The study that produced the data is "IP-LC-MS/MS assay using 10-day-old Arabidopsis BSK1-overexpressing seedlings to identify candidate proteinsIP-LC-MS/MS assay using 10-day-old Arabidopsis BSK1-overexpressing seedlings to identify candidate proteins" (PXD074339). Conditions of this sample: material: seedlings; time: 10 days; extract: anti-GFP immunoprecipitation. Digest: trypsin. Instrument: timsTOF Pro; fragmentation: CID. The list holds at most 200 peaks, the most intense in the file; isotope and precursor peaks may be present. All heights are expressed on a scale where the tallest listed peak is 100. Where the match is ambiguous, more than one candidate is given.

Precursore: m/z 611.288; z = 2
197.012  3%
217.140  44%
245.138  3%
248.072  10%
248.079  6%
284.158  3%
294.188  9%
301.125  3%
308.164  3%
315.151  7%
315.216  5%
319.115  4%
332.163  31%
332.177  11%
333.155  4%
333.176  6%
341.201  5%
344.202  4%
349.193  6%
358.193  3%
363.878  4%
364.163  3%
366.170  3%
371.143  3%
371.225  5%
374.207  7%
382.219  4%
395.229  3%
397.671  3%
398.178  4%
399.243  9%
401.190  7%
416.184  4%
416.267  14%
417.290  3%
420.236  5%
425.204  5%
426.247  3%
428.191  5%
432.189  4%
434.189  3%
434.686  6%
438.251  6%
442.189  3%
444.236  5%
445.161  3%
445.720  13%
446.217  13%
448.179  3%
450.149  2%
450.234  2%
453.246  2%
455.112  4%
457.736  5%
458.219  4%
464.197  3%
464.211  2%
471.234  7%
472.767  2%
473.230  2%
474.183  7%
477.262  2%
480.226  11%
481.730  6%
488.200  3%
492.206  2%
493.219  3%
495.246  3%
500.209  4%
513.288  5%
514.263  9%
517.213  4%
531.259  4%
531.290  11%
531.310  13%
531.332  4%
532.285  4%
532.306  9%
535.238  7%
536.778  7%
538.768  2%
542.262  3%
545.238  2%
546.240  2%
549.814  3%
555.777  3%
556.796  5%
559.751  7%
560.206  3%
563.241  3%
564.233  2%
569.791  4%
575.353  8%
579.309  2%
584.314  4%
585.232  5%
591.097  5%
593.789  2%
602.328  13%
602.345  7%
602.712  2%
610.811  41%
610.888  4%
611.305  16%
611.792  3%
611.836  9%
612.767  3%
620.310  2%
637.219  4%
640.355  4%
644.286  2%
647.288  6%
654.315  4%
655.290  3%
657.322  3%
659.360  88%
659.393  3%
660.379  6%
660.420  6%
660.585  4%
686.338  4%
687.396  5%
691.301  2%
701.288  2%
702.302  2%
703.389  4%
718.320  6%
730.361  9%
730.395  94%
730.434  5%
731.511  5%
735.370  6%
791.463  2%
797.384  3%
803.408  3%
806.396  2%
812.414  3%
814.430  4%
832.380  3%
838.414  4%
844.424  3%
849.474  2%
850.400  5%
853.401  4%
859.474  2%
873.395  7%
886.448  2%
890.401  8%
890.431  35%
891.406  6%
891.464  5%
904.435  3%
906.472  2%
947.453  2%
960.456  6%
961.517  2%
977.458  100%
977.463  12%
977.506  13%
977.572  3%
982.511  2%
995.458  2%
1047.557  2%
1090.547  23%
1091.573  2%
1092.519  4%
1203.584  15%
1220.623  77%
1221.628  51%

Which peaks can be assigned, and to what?
  416.267 y(3) +RLQ
  531.290 y(4) +D
  602.328 y(5) +A
  659.360 y(6) +G
  730.395 y(7) +A
  890.401 y(8) +C[Carbamidomethyl]
  445.720 y(8)++
  977.458 y(9) +S
  1090.547 y(10) +L
  245.138 b(2) +ML
  332.163 b(3) +S
  492.206 b(4) +C[Carbamidomethyl]
  563.241 b(5) +A
  691.301 b(7) +GA
  399.243 y(3)-NH3
  513.288 y(4)-H2O
  514.263 y(4)-NH3
  584.314 y(5)-H2O
  873.395 y(8)-NH3
  480.226 y(9)-H2O++
  536.778 y(10)-H2O++
  474.183 b(4)-H2O
  545.238 b(5)-H2O
  217.140 a(2)
  248.072 SC[Carbamidomethyl] internal
  446.217 y(8)++ isotope
  891.406 y(8) isotope

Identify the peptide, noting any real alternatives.
MLSC[Carbamidomethyl]AGADRLQ - 99%

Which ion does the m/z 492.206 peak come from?
The identity of the m/z 492.206 peak is b(4): the first 4 residues (MLSC), charge 1+.

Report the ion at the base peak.
mz=977.458; ion=y(9); description=the last 9 residues (SCAGADRLQ), charge 1+

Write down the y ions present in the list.
y3, y4, y5, y6, y7, y8, y9 and y10.

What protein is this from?
Large ribosomal subunit protein uL16x (RPL10C, Q93W22), residues 102 to 112; the same sequence is also encoded elsewhere (other genes: 4).